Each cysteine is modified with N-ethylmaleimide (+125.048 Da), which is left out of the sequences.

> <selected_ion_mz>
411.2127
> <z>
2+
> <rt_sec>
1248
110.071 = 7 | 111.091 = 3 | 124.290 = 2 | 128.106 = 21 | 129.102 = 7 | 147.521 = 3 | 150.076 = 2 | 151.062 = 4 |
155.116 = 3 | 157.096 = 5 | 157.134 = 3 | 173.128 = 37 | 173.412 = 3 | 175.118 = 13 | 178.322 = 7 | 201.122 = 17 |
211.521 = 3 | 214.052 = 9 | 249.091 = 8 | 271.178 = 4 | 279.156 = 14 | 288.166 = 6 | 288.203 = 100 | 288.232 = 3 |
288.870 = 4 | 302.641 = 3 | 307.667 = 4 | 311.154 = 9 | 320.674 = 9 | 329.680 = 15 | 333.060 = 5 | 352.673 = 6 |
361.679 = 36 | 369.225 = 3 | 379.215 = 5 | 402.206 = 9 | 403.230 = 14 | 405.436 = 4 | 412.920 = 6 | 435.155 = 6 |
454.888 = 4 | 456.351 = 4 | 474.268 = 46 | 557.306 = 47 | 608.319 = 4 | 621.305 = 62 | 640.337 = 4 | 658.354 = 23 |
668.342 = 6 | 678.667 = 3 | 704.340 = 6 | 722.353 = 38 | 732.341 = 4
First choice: VTM[+15.9949]ADLR, probability 99%
Modifications: oxidation on M3
Formula: C33H60N10O12S
Calculated mass: 820.4113 Da
Backbone bonds with an ion: 6 of 6
Precursor neutral mass: 820.411 Da
Order taken from the database: none
Marked peaks:
a(2): 173.128
y(1): 175.118
b(2): 201.122
int TM[+15.9949]: 249.091
y(2)-17: 271.178
y(5)-64^2+: 279.156
y(2): 288.203
y(5)-17^2+: 302.641
y(5)^2+: 311.154
y(6)-64^2+: 329.680
y(6)-18^2+: 352.673
y(6)^2+: 361.679
p-64^2+: 379.215
p-18^2+: 402.206
y(3): 403.230
int TM[+15.9949]AD: 435.155
y(4): 474.268
y(5)-64: 557.306
y(5): 621.305
y(6)-64: 658.354
y(6)-18: 704.340
y(6): 722.353

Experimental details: Organisms in this study: Yarrowia lipolytica and Rhodotorula toruloides. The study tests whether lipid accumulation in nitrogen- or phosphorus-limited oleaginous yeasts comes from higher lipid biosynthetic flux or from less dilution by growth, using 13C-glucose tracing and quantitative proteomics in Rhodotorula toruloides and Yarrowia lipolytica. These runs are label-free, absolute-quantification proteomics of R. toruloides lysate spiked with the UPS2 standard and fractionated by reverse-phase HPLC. Sample conditions: strain: IFO0880; material: cells; method: label-free data-dependent acquisition, Orbitrap Fusion Lumos. Proteins were cut into peptides with trypsin. Tandem mass spectra were obtained by HCD.